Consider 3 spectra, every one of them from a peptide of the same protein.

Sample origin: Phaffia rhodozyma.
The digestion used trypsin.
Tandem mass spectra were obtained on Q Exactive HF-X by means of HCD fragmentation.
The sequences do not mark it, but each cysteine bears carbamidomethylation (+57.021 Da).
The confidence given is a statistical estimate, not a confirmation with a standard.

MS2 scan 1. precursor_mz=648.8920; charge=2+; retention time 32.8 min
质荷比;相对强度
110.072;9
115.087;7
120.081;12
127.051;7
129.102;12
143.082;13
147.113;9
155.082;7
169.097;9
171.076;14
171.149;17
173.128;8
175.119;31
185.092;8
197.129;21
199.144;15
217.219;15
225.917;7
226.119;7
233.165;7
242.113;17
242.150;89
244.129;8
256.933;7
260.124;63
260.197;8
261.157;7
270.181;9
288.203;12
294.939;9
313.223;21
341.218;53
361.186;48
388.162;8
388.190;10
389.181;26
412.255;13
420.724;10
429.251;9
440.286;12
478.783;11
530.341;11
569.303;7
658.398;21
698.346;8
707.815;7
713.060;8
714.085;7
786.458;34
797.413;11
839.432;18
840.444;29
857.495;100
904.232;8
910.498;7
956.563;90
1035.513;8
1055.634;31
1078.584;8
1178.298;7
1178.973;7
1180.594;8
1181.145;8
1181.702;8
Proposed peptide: AAVVVAQQK(gg)LR (99%)
Labelled peaks:
* 115.087 = a2
* 143.082 = b2
* 171.149 = VV-CO internal
* 175.119 = y1
* 199.144 = VV internal
* 242.150 = b3
* 270.181 = AVV internal
* 288.203 = y2
* 313.223 = a4
* 341.218 = b4
* 429.251 = y6++
* 440.286 = b5
* 478.783 = y7++
* 530.341 = y3
* 658.398 = y4
* 786.458 = y5
* 857.495 = y6
* 956.563 = y7
* 1055.634 = y8

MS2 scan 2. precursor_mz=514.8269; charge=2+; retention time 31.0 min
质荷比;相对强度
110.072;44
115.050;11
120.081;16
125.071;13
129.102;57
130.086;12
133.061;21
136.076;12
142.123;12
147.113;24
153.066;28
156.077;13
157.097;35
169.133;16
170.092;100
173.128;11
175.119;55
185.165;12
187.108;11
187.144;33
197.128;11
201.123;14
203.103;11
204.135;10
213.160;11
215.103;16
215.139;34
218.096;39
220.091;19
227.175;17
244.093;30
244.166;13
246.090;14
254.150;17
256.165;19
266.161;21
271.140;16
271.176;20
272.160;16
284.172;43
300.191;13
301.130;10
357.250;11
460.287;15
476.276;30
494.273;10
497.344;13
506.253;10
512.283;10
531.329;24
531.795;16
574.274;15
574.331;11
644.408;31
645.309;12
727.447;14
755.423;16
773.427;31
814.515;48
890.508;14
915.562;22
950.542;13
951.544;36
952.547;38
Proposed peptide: ITGLIAK(gg)AK (99%)
Labelled peaks:
* 129.102 = y1-H2O
* 130.086 = y1-NH3
* 147.113 = y1
* 187.144 = a2
* 197.128 = b2-H2O
* 201.123 = y2-NH3
* 215.139 = b2
* 244.166 = a3
* 254.150 = b3-H2O
* 272.160 = b3
* 460.287 = y3
* 531.329 = y4
* 644.408 = y5
* 814.515 = y7
* 915.562 = y8

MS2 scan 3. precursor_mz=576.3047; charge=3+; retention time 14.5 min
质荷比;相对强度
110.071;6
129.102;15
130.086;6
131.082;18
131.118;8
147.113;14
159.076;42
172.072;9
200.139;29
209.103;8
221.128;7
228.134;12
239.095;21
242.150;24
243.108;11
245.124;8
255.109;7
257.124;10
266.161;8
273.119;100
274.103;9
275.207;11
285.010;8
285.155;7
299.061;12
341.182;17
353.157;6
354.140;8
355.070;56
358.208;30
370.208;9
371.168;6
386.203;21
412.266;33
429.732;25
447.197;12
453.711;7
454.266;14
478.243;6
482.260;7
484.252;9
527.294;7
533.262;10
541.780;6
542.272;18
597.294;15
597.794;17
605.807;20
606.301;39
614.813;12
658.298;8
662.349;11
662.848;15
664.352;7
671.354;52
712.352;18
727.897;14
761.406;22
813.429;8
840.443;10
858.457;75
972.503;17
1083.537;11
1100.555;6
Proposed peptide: TGNILQQNPPHDHKK (99%)
Labelled peaks:
* 110.071 = immonium H
* 129.102 = y1-H2O
* 130.086 = y1-NH3
* 131.082 = a2
* 147.113 = y1
* 159.076 = b2
* 172.072 = GN internal
* 200.139 = NI-CO internal
* 228.134 = NI internal
* 242.150 = LQ internal
* 243.108 = QN internal
* 245.124 = a3
* 255.109 = b3-H2O
* 257.124 = QQ internal
* 266.161 = HK internal
* 273.119 = b3
* 275.207 = y2
* 285.155 = GNI internal
* 358.208 = a4
* 370.208 = LQQ internal
* 371.168 = QQN internal
* 386.203 = b4
* 412.266 = y3
* 429.732 = y7++
* 447.197 = PPHD internal
* 478.243 = y8-NH3++
* 482.260 = b5-NH3
* 484.252 = LQQN internal
* 527.294 = y4
* 541.780 = y9-H2O++
* 542.272 = y9-NH3++
* 605.807 = y10-H2O++
* 606.301 = y10-NH3++
* 614.813 = y10++
* 662.349 = y11-H2O++
* 662.848 = y11-NH3++
* 664.352 = y5
* 671.354 = y11++
* 712.352 = PPHDHK internal
* 727.897 = y12++
* 761.406 = y6
* 813.429 = y14++
* 840.443 = y7-H2O
* 858.457 = y7
* 972.503 = y8
* 1083.537 = y9-NH3
* 1100.555 = y9

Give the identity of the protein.
Multifunctional fusion protein (A0A0F7STK2).

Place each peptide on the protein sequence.
TGNILQQNPPHDHKK (56-70), ITGLIAKAK (382-390), AAVVVAQQKLR (469-479).

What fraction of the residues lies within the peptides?
Of 545 residues, they cover 35 (6%).